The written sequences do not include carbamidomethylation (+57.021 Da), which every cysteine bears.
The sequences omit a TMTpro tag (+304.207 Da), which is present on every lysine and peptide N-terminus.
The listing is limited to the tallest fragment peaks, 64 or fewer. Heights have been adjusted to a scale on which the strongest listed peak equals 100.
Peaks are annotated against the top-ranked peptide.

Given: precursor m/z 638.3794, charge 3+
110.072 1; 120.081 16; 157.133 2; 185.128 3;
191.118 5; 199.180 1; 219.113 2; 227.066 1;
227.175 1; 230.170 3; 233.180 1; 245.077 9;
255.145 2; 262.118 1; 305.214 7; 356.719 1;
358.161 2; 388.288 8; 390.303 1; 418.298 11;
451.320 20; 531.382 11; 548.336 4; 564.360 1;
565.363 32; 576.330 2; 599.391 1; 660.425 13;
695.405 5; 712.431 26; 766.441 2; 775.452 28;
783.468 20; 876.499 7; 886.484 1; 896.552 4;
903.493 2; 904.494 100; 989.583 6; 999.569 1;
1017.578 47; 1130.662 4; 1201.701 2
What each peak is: y1 +K = 451.320 | y2 +N = 565.363 | y3 +F = 712.431 | y3++ = 356.719 | y4 +A = 783.468 | y5 +I = 896.552 | b1 +L = 418.298 | b2 +L = 531.382 | b3 +E = 660.425 | b4 +D = 775.452 | b5 +E = 904.494 | b6 +I = 1017.578 | b7 +I = 1130.662 | b8 +A = 1201.701 | y2-NH3 = 548.336 | y3-NH3 = 695.405 | y4-NH3 = 766.441 | b5-H2O = 886.484 | b6-H2O = 999.569 | a1 = 390.303 | a5 = 876.499 | a6 = 989.583 | int. IA-CO = 157.133 | int. IA = 185.128 | int. AF-CO = 191.118 | int. II-CO = 199.180 | int. AF = 219.113 | int. ED-H2O = 227.066 | int. II = 227.175 | int. ED = 245.077 | int. FN = 262.118 | int. LED = 358.161 | immonium F = 120.081 | whole tag = 305.214
Call: LLEDEIIAFNK
Probability correct: 0.99
Formula: C76[13C]14H147N15[15N]4O25 | Calculated mass: 1912.1167 Da | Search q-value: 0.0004 | From protein: Septin (SEPT10, A0A9F2KVG1) | Taxon: Python bivittatus | Residues whose order the peaks leave open: none

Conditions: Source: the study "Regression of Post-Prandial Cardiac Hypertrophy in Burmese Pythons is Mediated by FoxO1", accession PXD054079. The sample is from Python bivittatus. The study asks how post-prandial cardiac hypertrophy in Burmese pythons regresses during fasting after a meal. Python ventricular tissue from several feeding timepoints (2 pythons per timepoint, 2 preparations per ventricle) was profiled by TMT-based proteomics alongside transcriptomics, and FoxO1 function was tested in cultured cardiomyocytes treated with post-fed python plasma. Sample conditions: material: heart ventricle tissue; mixed: pooled feeding timepoints (TMT multiplex). Protein cleavage by trypsin. The instrument used was Q Exactive HF-X. The software merged each recognised isotope cluster into one peak at charge 1.